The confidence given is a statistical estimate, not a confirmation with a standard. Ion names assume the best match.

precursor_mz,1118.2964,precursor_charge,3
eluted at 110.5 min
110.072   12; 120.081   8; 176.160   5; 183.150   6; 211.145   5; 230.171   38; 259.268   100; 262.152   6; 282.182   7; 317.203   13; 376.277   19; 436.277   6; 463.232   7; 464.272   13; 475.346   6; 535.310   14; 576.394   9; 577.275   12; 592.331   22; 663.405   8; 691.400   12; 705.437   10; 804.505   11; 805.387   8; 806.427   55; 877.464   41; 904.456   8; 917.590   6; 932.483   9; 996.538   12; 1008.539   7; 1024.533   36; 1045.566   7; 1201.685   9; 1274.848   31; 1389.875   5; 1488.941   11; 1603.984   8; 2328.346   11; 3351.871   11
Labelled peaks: 376.277: y1 +K(tmt), 475.346: y2 +V, 576.394: y3 +T, 705.437: y4 +E, 804.505: y5 +V, 917.590: y6 +I, 1274.848: y7 +K(tmt), 1389.875: y8 +D, 1488.941: y9 +V, 1603.984: y10 +D, 2328.346: y17, 317.203: b1 +(tmt)-S, 464.272: b2 +F, 535.310: b3 +A, 592.331: b4 +G, 691.400: b5 +V, 806.427: b6 +D, 877.464: b7 +A, 1024.533: b8 +F, 436.277: a2, 663.405: a5, 996.538: a8, 3351.871: prec, 183.150: internal PI-CO, 211.145: internal PI, 282.182: internal PIA, 120.081: F immonium, 230.171: tag ion
Peptide: (tmt)-SFAGVDAFPIALN(deam)TNDVDK(tmt)IVETVK(tmt) at M+1, low, 45% / (tmt)-SFAGVDAFPIALNTN(deam)DVDK(tmt)IVETVK(tmt) at M+1, low, 45%
Taxon: Bacillus subtilis

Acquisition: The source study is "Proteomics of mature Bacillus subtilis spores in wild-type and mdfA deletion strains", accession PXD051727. Organism: Bacillus subtilis PY79. Sample details: strain: PY79; material: mature spores; extract: high pH reversed-phase peptide fraction; fraction: 5. Cleaved with trypsin. Spectra were acquired on Orbitrap Fusion.